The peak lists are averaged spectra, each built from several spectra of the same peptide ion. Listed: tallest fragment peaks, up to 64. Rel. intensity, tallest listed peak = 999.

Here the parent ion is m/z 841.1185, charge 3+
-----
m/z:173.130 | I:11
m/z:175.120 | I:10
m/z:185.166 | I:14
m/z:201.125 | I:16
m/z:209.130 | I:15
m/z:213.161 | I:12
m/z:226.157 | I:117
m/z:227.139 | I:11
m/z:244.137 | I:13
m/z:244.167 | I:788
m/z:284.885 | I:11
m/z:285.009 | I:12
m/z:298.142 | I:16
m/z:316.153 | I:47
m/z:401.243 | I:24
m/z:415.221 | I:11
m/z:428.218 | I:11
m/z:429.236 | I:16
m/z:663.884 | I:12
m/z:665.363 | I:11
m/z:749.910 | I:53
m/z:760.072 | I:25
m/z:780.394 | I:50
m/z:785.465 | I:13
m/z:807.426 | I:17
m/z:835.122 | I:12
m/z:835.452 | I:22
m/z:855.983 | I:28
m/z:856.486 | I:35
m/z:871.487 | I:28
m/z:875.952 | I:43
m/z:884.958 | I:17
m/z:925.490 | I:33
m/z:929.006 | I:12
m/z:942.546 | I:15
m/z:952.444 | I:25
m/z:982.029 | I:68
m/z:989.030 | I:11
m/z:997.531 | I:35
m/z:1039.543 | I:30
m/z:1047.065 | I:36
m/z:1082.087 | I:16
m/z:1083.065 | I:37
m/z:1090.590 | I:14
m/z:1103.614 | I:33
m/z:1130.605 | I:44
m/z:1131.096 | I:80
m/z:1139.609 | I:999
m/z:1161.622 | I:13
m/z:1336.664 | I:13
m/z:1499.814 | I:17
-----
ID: LSDIVHDGDRVEIYRPLIADPK
Confidence: 99%
Modified residues: none
Calculated mass: 2520.3336 Da
Bonds covered: 11 of 21
Order not shown by the fragments: L1-S2, G8-D9, R10-E12, I13-R15, P16-A19, P21-K22
Ion assignments: 1139.609 is b20 2+, 244.167 is y2, 226.157 is y2-H2O, 1131.096 is b20-NH3 2+, 780.394 is b7, 316.153 is b3, 1130.605 is b20-H2O 2+, 875.952 is b15-H2O 2+, 1047.065 is y18 2+, 997.531 is y17 2+, 1103.614 is y19 2+, 871.487 is y15 2+, 952.444 is b9, 401.243 is a4, 835.452 is p-NH3 3+, 884.958 is b15 2+, 429.236 is b4, 1082.087 is b19 2+, 298.142 is b3-H2O, 201.125 is b2, 185.166 is int(IV-CO), 1336.664 is b12, 785.465 is y13 2+, 835.122 is p-H2O 3+, 929.006 is y16 2+, 213.161 is int(IV), 227.139 is y2-NH3, 665.363 is b6, 989.030 is y17-NH3 2+, 415.221 is int(SDIV), 173.130 is a2

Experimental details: Species of origin: Escherichia coli. Fragmentation was carried out by HCD.